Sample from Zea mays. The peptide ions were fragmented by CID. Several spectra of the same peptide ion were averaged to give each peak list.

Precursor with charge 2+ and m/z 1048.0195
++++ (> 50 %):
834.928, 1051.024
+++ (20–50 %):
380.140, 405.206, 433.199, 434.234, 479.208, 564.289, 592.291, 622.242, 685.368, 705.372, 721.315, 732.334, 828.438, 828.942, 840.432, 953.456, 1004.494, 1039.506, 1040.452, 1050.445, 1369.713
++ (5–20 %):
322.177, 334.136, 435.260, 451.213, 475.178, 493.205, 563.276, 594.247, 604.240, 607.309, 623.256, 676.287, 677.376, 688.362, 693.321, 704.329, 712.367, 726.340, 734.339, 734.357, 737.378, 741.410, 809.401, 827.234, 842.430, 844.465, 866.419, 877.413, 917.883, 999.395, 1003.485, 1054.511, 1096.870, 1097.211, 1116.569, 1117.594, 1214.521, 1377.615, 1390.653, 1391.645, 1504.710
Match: YTDVLINC[+57.0215]LYQNYLFR
P(correct): 0.99
Molecular formula: C97H143N23O27S | Matched intensity: 26% | Bonds covered: 9 of 15 | Stretches of unproven order: Y1-D3, N7-C8, N12-Y13, L14-R16
Fragment ions: 380.140 -> b3 | 405.206 -> int(LYQ) | 435.260 -> y3 | 451.213 -> a4 | 479.208 -> b4 | 564.289 -> a5 | 592.291 -> b5 | 677.376 -> a6 | 705.372 -> b6 | 712.367 -> y5 | 840.432 -> y6 | 1003.485 -> y7 | 1039.506 -> prec-NH3 2+ | 1116.569 -> y8 | 1390.653 -> y10